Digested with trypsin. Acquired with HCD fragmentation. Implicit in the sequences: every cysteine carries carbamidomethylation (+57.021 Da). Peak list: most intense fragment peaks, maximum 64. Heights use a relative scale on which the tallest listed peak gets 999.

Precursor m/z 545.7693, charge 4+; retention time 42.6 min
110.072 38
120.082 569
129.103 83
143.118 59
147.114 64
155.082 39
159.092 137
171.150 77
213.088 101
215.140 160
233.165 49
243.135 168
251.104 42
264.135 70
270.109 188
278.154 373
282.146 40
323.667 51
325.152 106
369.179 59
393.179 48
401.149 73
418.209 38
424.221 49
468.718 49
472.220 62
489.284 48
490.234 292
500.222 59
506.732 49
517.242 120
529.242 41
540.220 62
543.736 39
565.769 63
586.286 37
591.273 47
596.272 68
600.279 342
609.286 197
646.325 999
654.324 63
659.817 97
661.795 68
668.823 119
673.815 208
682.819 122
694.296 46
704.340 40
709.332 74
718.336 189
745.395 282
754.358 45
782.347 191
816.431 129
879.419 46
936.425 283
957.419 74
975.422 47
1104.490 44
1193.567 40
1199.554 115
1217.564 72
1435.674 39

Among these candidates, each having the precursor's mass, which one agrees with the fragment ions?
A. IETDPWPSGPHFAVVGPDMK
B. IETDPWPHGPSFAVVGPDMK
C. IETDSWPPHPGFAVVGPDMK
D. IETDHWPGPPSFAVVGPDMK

Option D, IETDHWPGPPSFAVVGPDMK.

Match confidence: 99%
Identified fragments:
immonium H 110.072
immonium F 120.082
y1-18 129.103
y1 147.114
internal PG 155.082
immonium W 159.092
internal PD 213.088
a2 215.140
b2 243.135
internal PPS-18 264.135
internal GPD 270.109
y2 278.154
internal PPS 282.146
y6^2 323.667
internal VGPD 369.179
y3 393.179
internal GPDM 401.149
b8^2 468.718
y4-18 472.220
y4 490.234
b9^2 517.242
y5-18 529.242
internal TDHW 540.220
b10^2 565.769
b5 596.272
b11-18^2 600.279
b11^2 609.286
y6 646.325
b12-18^2 673.815
b12^2 682.819
b13-18^2 709.332
b13^2 718.336
y7 745.395
a6 754.358
b6 782.347
y8 816.431
b8 936.425
b11-18 1199.554
b11 1217.564
b13 1435.674